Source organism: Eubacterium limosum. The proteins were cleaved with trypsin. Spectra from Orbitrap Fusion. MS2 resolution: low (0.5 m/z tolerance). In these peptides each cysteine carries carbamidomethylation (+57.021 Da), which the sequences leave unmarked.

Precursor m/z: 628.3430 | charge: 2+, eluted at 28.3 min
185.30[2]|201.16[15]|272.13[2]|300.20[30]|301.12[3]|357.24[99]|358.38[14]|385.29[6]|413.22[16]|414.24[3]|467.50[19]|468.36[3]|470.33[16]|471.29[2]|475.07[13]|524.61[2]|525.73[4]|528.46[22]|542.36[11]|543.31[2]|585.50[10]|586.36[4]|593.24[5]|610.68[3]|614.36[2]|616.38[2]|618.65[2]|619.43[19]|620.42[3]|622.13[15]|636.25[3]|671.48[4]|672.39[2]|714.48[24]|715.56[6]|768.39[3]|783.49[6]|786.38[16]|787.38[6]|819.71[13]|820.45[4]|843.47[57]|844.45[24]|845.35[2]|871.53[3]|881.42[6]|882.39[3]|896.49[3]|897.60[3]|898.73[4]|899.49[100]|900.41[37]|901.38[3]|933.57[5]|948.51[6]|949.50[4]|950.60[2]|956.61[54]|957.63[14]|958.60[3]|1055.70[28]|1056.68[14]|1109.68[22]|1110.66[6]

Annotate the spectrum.
b2 (201.16), a3 (272.13), b3 (300.20), y3 (357.24), y3 iso1 (358.38), a4 (385.29), b4 (413.22), b4 iso1 (414.24), y4 (470.33), y4 iso1 (471.29), y9^2 (528.46), b5 (542.36), b5 iso1 (543.31), y5 (585.50), y5 iso1 (586.36), parent-H2O^2 (619.43), b6 (671.48), b6 iso1 (672.39), y6 (714.48), y6 iso1 (715.56), b7-H2O (768.39), b7 (786.38), b7 iso1 (787.38), y7 (843.47), y7 iso1 (844.45), a8 (871.53), b8-H2O (881.42), b8-H2O iso1 (882.39), b8 (899.49), b8 iso1 (900.41), y8 (956.61), y8 iso1 (957.63), y9 (1055.70), y9 iso1 (1056.68), b10 (1109.68), b10 iso1 (1110.66)

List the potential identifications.
AEVIEEDIPIK 99%

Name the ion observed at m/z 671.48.
You are looking at b6 at m/z 671.48, which corresponds to the first 6 residues (AEVIEE), charge 1+.

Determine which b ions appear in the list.
b2, b3, b4, b5, b6, b7, b8 and b10.